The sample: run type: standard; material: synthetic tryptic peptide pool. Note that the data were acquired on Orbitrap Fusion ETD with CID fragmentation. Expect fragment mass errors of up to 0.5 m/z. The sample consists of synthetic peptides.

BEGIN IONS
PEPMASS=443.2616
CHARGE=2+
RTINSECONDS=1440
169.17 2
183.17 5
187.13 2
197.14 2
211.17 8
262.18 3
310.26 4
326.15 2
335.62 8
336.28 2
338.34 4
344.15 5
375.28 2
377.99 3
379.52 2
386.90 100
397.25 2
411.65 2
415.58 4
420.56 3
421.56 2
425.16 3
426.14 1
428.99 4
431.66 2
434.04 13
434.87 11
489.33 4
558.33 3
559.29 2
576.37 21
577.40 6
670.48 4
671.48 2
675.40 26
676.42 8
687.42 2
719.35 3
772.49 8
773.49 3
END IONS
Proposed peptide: LPVSNLSR - very strong
Modified residues: none
Theoretical neutral mass: 884.5080 Da
Precursor error: +0.8 ppm
Explained intensity: 75%
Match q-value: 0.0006
Observed mass: 884.509 Da
Order not fixed by the main ion series: S7-R8
Assigned peaks: {"y2": 262.18, "y3": 375.28, "y4": 489.33, "y5": 576.37, "y6": 675.40, "y6++": 338.34, "y7": 772.49, "y7++": 386.90, "b2": 211.17, "b3": 310.26, "b4": 397.25, "y5-H2O": 558.33, "a2": 183.17, "precursor-H2O++": 434.04, "y5 isotope": 577.40, "y6 isotope": 676.42, "y7 isotope": 773.49}